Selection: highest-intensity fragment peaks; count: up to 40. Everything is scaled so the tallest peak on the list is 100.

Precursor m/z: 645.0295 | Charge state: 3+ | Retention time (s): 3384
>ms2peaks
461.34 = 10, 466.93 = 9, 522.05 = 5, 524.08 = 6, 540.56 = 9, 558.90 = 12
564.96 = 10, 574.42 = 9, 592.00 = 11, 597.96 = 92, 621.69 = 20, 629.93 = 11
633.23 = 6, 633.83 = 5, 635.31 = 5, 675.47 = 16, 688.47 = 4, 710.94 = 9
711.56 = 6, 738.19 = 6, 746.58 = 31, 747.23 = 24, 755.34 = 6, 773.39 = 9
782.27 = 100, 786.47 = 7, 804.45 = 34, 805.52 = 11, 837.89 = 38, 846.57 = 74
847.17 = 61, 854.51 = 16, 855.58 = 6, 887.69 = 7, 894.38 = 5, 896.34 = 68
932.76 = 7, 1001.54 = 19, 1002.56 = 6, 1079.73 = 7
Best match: AAVEAANKVFKETLSNIK
Certainty: 0.99
Alternative assignments: n/a
Modifications: none | Elemental formula: C86H145N23O27 | Precursor mass error: -0.7 ppm | Bond coverage: 13 of 17 | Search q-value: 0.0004 | From protein: Cytochrome b-c1 complex subunit 2, mitochondrial (CGI_10005784, K1QLS3) | Residues: 379-396 | Precursor neutral mass: 1932.067 Da
Ions assigned: 782.27 (y14^2+) | 597.96 (y16^3+) | 846.57 (y15^2+) | 896.34 (y16^2+) | 837.89 (b16^2+) | 804.45 (y7) | 746.58 (y13^2+) | 1001.54 (b10) | 854.51 (b9) | 675.47 (y6) | 558.90 (b16^3+ or y15-H2O^3+) | 805.52 (y7 13C) | 629.93 (b12^2+) | 461.34 (y4) | 564.96 (y15^3+) | 710.94 (y12^2+) | 466.93 (y8^2+) | 540.56 (y9^2+) | 574.42 (y5) | 786.47 (y7-H2O) | 1079.73 (y9) | 755.34 (b8) | 1002.56 (b10 13C) | 855.58 (b9 13C)

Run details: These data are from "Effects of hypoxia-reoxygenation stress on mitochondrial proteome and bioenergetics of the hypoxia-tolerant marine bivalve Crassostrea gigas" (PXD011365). The sample material stems from Magallana gigas. Sample details: material: gill mitochondria. Proteins were digested with trypsin. Note that fragmentation was by CID. The fragment scans are low resolution (about ±0.5 m/z).